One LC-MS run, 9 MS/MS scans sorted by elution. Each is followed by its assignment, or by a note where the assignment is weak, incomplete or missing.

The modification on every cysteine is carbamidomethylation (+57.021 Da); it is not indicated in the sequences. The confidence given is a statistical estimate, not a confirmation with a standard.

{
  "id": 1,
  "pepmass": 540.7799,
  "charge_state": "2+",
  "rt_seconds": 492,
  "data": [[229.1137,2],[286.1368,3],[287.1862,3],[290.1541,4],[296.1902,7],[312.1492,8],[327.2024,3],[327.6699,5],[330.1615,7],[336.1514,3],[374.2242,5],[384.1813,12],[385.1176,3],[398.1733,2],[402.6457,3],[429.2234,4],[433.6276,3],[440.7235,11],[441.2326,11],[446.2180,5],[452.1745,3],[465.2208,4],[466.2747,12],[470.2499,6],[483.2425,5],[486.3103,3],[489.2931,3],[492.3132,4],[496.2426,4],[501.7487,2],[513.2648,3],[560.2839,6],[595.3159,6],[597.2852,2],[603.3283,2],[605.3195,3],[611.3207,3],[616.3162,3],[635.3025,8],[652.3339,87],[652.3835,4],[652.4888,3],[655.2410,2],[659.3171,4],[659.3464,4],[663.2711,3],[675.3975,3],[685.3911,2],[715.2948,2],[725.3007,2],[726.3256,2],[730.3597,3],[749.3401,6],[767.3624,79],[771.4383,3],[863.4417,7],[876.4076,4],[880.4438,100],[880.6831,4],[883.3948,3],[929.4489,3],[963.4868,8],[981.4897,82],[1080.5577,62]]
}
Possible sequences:
  VTLDGEYKR	high
Chemical formula: C47H77N13O16; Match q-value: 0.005
Peak labels: 229.1137 LD internal, 286.1368 LDG internal, 296.1902 b3-H2O, 330.1615 TLD internal, 384.1813 y6++, 429.2234 b4, 440.7235 y7++, 466.2747 y3, 595.3159 y4, 597.2852 b6-H2O, 635.3025 y5-NH3, 652.3339 y5, 749.3401 y6-H2O, 767.3624 y6, 880.4438 y7, 963.4868 y8-H2O, 981.4897 y8, 1080.5577 precursor

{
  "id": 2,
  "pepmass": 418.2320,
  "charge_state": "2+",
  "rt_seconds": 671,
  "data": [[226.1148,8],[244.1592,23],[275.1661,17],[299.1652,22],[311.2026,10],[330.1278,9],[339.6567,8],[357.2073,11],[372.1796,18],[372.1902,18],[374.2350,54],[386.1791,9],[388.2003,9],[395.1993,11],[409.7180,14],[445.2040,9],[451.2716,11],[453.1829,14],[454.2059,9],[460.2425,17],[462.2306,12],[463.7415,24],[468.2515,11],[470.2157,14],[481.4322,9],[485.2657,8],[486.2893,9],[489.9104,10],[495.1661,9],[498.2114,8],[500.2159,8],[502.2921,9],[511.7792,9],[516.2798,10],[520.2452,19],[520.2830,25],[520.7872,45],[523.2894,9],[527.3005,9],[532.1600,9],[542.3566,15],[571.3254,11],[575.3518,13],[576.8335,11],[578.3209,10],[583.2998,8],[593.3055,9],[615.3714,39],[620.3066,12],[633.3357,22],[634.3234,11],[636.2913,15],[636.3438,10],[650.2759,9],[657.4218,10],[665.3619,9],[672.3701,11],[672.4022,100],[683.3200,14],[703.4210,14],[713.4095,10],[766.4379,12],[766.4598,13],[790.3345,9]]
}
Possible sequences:
  YGLQVQK	high
Chemical formula: C38H62N10O11; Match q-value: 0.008
Peak labels: 275.1661 y2, 299.1652 GLQ internal, 357.2073 y3-NH3, 374.2350 y3, 409.7180 precursor-NH3++, 445.2040 b4-NH3, 462.2306 b4, 485.2657 y4-NH3, 502.2921 y4, 615.3714 y5, 672.4022 y6

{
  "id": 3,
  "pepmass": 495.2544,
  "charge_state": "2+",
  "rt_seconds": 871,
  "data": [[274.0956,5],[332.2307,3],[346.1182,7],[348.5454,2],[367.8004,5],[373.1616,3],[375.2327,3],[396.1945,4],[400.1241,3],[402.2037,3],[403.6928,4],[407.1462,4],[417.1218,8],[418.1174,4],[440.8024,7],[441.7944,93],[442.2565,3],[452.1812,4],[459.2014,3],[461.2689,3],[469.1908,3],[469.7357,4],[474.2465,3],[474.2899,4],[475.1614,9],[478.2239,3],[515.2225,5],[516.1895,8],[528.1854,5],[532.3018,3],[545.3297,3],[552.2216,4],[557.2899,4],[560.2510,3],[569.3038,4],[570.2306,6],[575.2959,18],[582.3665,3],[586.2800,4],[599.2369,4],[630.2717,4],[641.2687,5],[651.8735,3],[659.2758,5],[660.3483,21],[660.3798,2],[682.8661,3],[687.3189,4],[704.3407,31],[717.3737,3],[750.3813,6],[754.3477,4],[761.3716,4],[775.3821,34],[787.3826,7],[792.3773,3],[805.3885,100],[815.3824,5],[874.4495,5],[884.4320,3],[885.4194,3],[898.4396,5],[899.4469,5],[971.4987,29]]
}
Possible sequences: unassigned

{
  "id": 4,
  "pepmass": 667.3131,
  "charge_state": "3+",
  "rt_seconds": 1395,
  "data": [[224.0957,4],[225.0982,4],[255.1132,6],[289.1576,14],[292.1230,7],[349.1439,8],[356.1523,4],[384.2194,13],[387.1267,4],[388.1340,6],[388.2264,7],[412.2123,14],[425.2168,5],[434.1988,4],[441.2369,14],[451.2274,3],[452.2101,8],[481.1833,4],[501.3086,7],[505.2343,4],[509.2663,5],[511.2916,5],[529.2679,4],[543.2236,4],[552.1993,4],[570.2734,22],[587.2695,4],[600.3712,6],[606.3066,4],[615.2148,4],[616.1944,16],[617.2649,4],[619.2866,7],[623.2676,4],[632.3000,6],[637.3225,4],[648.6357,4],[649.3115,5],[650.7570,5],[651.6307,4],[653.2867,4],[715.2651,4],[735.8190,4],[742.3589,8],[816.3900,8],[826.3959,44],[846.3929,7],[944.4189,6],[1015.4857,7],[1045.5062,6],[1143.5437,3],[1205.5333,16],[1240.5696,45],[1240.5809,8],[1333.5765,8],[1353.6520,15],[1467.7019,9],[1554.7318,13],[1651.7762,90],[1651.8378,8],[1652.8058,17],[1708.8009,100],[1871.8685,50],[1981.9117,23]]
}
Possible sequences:
  GAYGPSNLPQAEETDHSVK	very high
Chemical formula: C85H130N24O32; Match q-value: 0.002
Peak labels: 225.0982 HS internal, 349.1439 b4, 356.1523 GPSN internal, 509.2663 PSNLP internal, 570.2734 y16+++, 742.3589 b8-H2O, 826.3959 y15++, 846.3929 y16-NH3++, 944.4189 y8, 1015.4857 y9, 1143.5437 y10, 1240.5809 y11, 1353.6520 y12, 1467.7019 y13, 1554.7318 y14, 1651.7762 y15, 1708.8009 y16, 1871.8685 y17

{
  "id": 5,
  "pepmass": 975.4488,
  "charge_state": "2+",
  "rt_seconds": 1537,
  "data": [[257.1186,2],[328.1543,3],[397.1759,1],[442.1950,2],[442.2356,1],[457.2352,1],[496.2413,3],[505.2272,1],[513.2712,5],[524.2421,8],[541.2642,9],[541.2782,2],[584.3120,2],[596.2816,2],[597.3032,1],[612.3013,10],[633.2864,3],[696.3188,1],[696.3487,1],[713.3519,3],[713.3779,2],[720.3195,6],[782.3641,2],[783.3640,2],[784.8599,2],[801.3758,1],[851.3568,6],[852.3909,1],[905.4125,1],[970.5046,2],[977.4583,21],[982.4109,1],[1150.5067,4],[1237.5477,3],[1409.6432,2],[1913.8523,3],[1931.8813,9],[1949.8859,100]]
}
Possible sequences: unidentified

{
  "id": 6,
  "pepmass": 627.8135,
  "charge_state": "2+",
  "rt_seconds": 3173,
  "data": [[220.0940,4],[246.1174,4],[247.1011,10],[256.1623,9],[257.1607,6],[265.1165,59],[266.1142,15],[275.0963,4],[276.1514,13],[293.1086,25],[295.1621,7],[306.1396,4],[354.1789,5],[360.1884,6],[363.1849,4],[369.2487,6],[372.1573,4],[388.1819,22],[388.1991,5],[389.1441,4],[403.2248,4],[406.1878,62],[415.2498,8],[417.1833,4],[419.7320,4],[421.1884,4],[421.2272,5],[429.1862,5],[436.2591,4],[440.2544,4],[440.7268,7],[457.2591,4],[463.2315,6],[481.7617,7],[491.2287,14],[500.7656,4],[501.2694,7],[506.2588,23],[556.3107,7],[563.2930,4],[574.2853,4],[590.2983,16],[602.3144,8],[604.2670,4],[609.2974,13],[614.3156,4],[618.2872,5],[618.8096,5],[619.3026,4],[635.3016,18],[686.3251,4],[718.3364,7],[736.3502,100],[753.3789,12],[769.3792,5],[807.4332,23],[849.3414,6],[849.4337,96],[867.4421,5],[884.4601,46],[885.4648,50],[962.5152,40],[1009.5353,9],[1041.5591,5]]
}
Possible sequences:
  EYILTEVMEK	very high
Chemical formula: C56H91N11O19S; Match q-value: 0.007
Peak labels: 265.1165 a2, 275.0963 b2-H2O, 276.1514 y2, 293.1086 b2, 388.1819 b3-H2O, 457.2591 ILTE internal, 481.7617 y8++, 501.2694 b4-H2O, 506.2588 y4, 563.2930 y9++, 602.3144 b5-H2O, 618.8096 precursor-H2O++, 619.3026 precursor-NH3++, 635.3016 y5, 718.3364 y6-H2O, 736.3502 y6, 849.4337 y7, 962.5152 y8

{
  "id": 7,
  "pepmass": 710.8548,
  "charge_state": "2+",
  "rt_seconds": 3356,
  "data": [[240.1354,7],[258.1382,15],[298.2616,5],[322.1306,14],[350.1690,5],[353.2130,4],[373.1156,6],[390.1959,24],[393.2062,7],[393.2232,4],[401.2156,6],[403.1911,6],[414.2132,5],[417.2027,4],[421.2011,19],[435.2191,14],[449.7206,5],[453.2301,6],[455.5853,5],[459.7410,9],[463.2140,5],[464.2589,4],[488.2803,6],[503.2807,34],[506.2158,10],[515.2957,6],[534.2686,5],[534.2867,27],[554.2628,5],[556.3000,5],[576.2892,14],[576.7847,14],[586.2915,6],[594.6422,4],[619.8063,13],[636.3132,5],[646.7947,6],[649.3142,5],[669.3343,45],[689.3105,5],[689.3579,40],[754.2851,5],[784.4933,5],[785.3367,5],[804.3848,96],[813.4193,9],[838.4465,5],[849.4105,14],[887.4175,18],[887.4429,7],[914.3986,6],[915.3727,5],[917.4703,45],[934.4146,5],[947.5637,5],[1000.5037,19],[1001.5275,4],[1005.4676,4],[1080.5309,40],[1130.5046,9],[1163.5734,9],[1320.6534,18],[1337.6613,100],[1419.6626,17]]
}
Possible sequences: no peptide assigned

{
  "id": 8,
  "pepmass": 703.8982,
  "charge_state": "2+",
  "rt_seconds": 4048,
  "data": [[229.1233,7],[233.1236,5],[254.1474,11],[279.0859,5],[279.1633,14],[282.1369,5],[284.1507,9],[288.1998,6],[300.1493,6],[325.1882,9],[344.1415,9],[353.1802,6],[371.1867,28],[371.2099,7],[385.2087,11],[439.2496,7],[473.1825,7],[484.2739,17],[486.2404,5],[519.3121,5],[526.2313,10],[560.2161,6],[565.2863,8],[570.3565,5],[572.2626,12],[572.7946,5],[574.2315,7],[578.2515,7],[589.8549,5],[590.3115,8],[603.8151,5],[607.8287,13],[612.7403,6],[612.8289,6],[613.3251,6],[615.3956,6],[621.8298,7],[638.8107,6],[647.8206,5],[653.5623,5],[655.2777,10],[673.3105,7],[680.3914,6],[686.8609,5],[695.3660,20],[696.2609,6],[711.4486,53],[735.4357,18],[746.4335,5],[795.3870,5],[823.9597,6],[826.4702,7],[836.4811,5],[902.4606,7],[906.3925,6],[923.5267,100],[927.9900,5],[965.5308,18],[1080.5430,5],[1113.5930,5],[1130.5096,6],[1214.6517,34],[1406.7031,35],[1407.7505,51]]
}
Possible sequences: not identified

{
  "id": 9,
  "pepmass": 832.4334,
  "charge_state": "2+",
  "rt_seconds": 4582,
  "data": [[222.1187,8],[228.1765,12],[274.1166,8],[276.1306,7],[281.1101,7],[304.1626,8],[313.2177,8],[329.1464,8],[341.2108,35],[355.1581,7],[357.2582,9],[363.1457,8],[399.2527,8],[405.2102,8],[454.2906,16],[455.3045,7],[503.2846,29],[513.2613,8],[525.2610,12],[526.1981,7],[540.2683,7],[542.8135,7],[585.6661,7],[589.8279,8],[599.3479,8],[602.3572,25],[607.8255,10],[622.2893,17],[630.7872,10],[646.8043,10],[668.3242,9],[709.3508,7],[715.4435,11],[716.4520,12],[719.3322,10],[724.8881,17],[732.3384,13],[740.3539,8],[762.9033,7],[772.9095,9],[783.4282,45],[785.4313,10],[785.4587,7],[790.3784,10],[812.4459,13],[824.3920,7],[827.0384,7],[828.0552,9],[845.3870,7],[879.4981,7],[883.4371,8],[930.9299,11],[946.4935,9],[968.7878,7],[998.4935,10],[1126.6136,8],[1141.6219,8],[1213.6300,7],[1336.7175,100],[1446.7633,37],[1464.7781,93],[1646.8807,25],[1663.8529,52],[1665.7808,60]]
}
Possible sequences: unknown

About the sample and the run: Proteolysis: trypsin.